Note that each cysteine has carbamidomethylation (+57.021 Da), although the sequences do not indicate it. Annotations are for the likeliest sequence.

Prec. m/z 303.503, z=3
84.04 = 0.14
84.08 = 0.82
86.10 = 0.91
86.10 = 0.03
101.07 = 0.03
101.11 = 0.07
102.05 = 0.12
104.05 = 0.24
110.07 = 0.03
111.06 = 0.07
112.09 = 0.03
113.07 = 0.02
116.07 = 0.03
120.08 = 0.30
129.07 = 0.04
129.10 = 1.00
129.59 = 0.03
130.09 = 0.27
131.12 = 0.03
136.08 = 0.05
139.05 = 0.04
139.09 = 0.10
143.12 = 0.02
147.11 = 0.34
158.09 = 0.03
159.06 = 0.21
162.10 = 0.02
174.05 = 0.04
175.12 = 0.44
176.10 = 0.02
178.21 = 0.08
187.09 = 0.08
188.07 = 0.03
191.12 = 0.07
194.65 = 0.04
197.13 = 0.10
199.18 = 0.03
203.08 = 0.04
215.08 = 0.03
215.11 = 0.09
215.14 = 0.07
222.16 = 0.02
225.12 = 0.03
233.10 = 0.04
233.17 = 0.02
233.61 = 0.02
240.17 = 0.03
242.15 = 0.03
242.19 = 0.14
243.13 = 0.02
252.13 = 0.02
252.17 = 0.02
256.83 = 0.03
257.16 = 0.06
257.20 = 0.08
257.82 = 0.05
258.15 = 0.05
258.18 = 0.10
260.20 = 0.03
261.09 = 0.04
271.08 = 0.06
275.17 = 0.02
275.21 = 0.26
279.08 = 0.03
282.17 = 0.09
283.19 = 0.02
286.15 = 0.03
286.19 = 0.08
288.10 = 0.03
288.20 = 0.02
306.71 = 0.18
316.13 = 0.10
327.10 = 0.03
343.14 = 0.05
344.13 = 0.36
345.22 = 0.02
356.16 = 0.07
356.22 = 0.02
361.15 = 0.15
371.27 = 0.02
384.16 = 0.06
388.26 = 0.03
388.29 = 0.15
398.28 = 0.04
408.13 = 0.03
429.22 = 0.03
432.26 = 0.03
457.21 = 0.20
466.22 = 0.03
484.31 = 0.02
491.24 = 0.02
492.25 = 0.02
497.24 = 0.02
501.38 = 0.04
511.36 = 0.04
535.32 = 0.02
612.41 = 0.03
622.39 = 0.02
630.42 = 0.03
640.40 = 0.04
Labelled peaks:
- 147.11: y1+
- 275.21: y2+
- 388.29: y3+
- 194.65: y3++
- 501.38: y4+
- 630.42: y5+
- 279.08: b2+
- 408.13: b3+
- 129.10: y1-H2O+
- 130.09: y1-NH3+
- 257.20: y2-H2O+
- 258.18: y2-NH3+
- 129.59: y2-NH3++
- 371.27: y3-NH3+
- 612.41: y5-H2O+
- 306.71: y5-H2O++
- 215.08: b2-CH4SO+
- 344.13: b3-CH4SO+
- 457.21: b4-CH4SO+
- 282.17: prec-CH4SO+++
- 356.22: internal EIL
- 484.31: internal EILK
- 84.04: E-H2O immonium
- 84.08: K-NH3 immonium
- 86.10: L/I immonium
- 101.11: K immonium
- 102.05: E immonium
- 104.05: M immonium
Putative peptide: M(+15.99)MEILKK [fair] or MM(+15.99)EILKK [speculative]
Precursor neutral mass: 907.487 Da

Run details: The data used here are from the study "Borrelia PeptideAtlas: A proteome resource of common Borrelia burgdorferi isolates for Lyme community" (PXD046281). Organism of origin: Borreliella burgdorferi. Experimental condition: run type: fraction series; strain: B31-5A4; extract: total proteome, high pH reversed-phase fractionation; fraction: fraction 3.